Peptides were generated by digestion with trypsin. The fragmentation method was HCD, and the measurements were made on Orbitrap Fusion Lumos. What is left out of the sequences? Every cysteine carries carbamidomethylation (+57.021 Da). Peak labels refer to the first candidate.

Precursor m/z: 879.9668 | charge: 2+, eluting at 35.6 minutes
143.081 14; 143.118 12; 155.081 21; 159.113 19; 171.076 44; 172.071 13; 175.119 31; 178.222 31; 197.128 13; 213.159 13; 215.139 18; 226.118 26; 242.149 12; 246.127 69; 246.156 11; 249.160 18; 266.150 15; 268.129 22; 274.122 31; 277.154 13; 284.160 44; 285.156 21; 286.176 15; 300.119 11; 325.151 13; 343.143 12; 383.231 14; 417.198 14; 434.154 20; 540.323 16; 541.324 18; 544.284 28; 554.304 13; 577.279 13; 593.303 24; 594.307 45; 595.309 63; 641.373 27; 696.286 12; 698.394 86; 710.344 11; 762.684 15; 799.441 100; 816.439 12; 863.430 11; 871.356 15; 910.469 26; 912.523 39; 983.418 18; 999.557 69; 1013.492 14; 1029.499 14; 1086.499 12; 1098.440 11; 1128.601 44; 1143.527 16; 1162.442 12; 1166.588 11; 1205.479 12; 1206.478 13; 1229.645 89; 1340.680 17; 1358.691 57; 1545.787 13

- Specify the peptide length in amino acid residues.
  Residues: 17.

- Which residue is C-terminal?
  The residue is arginine (R).

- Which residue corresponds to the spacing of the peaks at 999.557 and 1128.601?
  Observed 129.044, residue mass 129.043, matched to glutamate (E).

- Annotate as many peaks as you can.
  175.12 y(1)+ | 246.16 y(2)+ | 641.37 y(6)+ | 698.39 y(7)+ | 799.44 y(8)+ | 912.52 y(9)+ | 999.56 y(10)+ | 1128.60 y(11)+ | 1229.65 y(12)+ | 1358.69 y(13)+ | 215.14 b(2)+ | 1340.68 y(13)-H2O+ | 197.13 b(2)-H2O+ | 284.16 b(3)-H2O+ | 383.23 b(4)-H2O+ | 155.08 GP internal | 226.12 PQ internal | 242.15 AVA internal | 417.20 TSVE internal

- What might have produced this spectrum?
  1) LTSVETESLTGPQAVAR: 99%

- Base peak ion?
  Peak at m/z 799.441, assigned y(8)+: the last 8 residues (TGPQAVAR), charge 1+.

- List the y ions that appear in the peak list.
  y1, y2, y6, y7, y8, y9, y10, y11, y12 and y13.

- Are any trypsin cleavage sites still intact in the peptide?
  No missed cleavages.